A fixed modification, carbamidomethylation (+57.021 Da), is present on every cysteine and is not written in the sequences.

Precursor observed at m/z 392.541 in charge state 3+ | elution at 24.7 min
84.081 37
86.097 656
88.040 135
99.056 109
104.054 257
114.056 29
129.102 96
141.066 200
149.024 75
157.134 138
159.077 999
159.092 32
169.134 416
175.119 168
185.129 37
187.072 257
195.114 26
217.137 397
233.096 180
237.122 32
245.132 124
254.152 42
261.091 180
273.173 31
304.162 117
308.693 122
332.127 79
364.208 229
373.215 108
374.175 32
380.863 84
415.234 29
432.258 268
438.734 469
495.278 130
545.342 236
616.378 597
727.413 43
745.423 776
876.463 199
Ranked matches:
- DALMEALKER, 0.99
Monoisotopic mass: 1174.6016 Da; Explained intensity: 86%; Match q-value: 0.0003; Neutral mass: 1174.601 Da; Order not fixed by the main ion series: D1-A2
Ions assigned: immonium K-NH3 = 84.081 | immonium L/I = 86.097 | a1 = 88.040 | immonium M = 104.054 | AL-CO internal = 157.134 | a2 = 159.077 | y1 = 175.119 | AL internal = 185.129 | b2 = 187.072 | LM-CO internal = 217.137 | ME-CO internal = 233.096 | LM internal = 245.132 | ME internal = 261.091 | y4 2+ = 273.173 | y2 = 304.162 | y5 2+ = 308.693 | MEA internal = 332.127 | y6-H2O 2+ = 364.208 | y6 2+ = 373.215 | LME internal = 374.175 | y3-NH3 = 415.234 | y3 = 432.258 | y7 2+ = 438.734 | y8 2+ = 495.278 | y4 = 545.342 | y5 = 616.378 | y6-H2O = 727.413 | y6 = 745.423 | y7 = 876.463

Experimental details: enzyme=trypsin. Instrument used: Q Exactive. Fragmentation used: HCD.